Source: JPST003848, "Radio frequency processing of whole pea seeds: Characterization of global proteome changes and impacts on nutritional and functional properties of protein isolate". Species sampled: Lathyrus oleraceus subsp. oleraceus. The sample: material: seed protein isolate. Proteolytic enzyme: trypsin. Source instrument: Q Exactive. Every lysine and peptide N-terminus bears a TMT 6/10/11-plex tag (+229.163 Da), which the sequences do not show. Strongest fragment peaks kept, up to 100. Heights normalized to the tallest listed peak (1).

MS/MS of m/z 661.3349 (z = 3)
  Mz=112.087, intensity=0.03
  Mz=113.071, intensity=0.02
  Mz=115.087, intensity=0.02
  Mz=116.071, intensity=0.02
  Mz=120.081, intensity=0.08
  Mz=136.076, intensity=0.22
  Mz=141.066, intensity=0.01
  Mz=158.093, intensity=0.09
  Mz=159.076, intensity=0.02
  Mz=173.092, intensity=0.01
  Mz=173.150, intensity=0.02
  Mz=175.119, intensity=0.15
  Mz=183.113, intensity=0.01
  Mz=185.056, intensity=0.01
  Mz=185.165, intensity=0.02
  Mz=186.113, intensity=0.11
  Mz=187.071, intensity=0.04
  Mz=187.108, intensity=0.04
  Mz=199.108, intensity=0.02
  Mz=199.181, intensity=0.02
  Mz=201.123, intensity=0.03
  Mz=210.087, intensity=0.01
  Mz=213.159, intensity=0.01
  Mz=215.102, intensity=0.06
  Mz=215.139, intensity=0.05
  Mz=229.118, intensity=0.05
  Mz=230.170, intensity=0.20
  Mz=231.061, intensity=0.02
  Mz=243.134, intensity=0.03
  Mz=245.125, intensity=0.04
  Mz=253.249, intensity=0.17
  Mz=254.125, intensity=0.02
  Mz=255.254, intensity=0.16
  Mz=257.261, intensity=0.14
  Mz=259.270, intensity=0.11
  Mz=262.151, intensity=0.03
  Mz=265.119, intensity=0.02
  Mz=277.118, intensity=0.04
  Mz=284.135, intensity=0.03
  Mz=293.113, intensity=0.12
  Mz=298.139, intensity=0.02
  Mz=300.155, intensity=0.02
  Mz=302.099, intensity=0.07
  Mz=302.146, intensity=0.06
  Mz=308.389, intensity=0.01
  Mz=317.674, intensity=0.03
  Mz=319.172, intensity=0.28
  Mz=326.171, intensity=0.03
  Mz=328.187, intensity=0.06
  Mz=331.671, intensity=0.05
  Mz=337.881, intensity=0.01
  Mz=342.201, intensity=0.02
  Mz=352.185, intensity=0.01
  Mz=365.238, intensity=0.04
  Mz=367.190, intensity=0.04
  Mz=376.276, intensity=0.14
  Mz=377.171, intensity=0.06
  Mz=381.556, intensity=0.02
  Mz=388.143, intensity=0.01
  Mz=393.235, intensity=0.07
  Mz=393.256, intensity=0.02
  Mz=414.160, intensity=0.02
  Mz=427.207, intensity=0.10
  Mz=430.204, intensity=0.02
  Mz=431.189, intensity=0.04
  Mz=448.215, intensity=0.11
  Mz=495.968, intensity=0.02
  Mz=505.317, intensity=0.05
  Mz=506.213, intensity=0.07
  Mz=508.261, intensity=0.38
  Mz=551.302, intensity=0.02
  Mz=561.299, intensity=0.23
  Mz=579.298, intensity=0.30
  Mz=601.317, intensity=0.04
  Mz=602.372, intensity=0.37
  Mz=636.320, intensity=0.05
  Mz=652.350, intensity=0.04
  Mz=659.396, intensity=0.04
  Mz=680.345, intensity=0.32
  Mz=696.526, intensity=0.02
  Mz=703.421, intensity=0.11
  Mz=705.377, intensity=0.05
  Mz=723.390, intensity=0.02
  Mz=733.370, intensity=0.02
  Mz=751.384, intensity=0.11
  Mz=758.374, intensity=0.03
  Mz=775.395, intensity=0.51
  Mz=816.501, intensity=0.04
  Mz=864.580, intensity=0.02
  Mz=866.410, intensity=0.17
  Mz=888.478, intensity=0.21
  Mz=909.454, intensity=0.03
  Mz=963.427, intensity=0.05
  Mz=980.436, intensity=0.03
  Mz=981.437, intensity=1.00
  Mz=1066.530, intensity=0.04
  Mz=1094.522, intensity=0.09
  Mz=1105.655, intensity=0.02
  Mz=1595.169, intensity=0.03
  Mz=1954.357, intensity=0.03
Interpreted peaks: 175.119 = y1; 262.151 = y2; 319.172 = y3; 448.215 = y4; 561.299 = y5; 775.395 = y7; 888.478 = y8; 393.235 = b1; 508.261 = b2; 579.298 = b3; 680.345 = b4; 751.384 = b5; 866.410 = b6; 981.437 = b7; 1094.522 = b8; 158.093 = y1-17; 245.125 = y2-17; 302.146 = y3-17; 430.204 = y4-18; 431.189 = y4-17; 758.374 = y7-17; 733.370 = b5-18; 963.427 = b7-18; 365.238 = a1; 551.302 = a3; 652.350 = a4; 723.390 = a5; 1066.530 = a8; 159.076 = internal DA-28; 173.092 = internal AT; 185.165 = internal VI-28; 187.071 = internal DA; 187.108 = internal DV-28; 201.123 = internal DL-28; 213.159 = internal VI; 215.102 = internal DV; 215.139 = internal IE-28; 229.118 = internal DL; 231.061 = internal DD; 243.134 = internal IE; 300.155 = internal IEG; 302.099 = internal ADD; 328.187 = internal IDV; 342.201 = internal DLI; 112.087 = Imm-R-17; 136.076 = Imm-Y; 230.170 = intact tag
First choice: YDATADDLIDVIEGSR
P(correct): 99%
Calculated mass: 1980.9843 Da; Mass error: -0.7 ppm; Explained intensity: 67%; Bonds covered: 14 of 15